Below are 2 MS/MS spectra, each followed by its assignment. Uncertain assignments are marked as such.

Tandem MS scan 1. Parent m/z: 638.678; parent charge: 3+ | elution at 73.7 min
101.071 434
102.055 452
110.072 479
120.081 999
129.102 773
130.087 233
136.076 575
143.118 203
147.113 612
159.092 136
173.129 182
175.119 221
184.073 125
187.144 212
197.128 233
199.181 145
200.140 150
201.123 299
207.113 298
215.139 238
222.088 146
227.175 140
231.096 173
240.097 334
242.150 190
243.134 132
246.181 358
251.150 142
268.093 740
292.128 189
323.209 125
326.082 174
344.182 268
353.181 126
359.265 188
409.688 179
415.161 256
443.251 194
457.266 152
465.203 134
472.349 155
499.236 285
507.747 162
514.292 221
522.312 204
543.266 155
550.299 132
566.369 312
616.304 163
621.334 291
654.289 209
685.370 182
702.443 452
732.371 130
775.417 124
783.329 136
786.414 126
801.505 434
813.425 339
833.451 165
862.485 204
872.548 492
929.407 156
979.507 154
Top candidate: no peptide assigned
Precursor neutral mass: 1913.012 Da

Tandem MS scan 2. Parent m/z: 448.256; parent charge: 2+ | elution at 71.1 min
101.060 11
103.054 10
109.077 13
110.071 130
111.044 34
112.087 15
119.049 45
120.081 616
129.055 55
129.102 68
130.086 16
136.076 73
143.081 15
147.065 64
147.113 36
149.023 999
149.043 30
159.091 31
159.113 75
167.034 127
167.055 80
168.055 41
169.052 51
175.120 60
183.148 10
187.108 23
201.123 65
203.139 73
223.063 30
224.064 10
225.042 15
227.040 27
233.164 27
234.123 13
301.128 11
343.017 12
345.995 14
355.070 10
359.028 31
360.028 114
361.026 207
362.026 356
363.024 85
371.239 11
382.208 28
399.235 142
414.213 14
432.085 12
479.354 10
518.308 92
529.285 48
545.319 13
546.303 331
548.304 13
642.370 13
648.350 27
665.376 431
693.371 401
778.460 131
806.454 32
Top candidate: RLEFFLA [0.80]
Precursor neutral mass: 894.497 Da
What each peak is: 203.139 y2, 399.235 b3, 546.303 b4, 693.371 b5, 806.454 b6, 382.208 b3-NH3, 371.239 a3, 518.308 a4, 665.376 a5, 778.460 a6, 112.087 imm R-NH3, 120.081 imm F

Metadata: The analysed material came from Drosophila melanogaster. The proteins underwent trypsin digestion. Instrument: Q Exactive; fragmentation: HCD.